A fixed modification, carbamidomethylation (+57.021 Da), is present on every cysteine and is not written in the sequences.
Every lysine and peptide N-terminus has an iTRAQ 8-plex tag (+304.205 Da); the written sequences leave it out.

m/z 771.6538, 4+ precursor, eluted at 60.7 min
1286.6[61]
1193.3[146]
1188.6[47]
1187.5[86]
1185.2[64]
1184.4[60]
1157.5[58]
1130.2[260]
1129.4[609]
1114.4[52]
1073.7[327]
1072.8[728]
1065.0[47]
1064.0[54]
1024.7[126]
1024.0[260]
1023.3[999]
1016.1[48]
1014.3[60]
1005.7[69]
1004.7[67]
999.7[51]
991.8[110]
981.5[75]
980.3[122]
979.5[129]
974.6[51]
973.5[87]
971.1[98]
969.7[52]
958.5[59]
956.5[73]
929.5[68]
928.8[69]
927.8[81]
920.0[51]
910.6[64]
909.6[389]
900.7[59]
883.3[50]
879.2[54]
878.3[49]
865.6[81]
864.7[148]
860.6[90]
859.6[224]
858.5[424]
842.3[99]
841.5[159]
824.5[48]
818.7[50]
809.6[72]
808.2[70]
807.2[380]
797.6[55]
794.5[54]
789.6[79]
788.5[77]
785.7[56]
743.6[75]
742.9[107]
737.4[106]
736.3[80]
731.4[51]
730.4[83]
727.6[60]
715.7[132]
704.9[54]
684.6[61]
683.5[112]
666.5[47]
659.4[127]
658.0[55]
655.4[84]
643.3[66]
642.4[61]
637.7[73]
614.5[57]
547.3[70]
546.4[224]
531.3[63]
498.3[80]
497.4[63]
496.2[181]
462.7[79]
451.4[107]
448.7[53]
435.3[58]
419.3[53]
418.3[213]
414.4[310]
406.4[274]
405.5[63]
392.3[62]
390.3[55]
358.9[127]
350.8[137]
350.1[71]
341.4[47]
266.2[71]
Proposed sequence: LQH(ox)QLVSTEDALRDALDQAQQVER (prob. 0.80) / anything else (prob. 0.20)
Peak annotations:
390.3  a1
414.4  b4++
418.3  b1
419.3  b1 isotope
531.3  y4
546.4  b2
547.3  b2 isotope
659.4  y5
730.4  y6
731.4  y6 isotope
742.9  b17+++
807.2  y14++
858.5  y7
859.6  y7 isotope
864.7  y15++
927.8  b22+++
973.5  y8
974.6  y8 isotope
979.5  y17++
999.7  b15++
1023.3  y18++
1072.8  y19++
1129.4  y20++
1193.3  y21++

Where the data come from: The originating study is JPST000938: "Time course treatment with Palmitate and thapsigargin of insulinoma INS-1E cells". The sample was sourced from Rattus rattus. The sample was digested using trypsin. Fragmentation by CID; spectra measured on LTQ Orbitrap Velos. Low-resolution MS/MS; allow 0.5 m/z on fragment masses.